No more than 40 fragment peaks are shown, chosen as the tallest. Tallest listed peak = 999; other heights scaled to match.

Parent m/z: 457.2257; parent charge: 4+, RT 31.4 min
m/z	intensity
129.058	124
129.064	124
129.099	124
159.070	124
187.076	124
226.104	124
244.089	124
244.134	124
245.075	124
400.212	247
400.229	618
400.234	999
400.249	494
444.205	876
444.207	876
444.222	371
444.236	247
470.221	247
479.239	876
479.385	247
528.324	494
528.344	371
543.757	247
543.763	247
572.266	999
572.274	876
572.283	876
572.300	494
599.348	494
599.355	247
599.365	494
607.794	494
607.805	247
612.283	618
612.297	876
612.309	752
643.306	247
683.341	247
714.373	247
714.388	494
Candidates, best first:
#1 DKEAPAAGEDGADAKPQR - 99%
Modified residues: none
Formula: C74H120N24O30
Intensity explained: 42%
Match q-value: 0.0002
Protein: C2H2-type domain-containing protein (CHLRE_03g152150v5, A8J2L0)
Precursor neutral mass: 1824.874 Da
Ion assignments:
400.229,y3
528.324,y4
599.365,y5
714.388,y6
479.239,y9 2+
543.763,y10 2+
572.274,y11 2+
607.794,y12 2+
643.306,y13 2+
244.134,b2
444.207,b4
612.297,b6
683.341,b7
129.064,int(AG)
245.075,int(ED)

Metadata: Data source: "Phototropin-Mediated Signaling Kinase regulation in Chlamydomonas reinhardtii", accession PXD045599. The sample was prepared from Chlamydomonas reinhardtii. Proteins were proteolysed with trypsin. The spectra were recorded on TripleTOF 5600.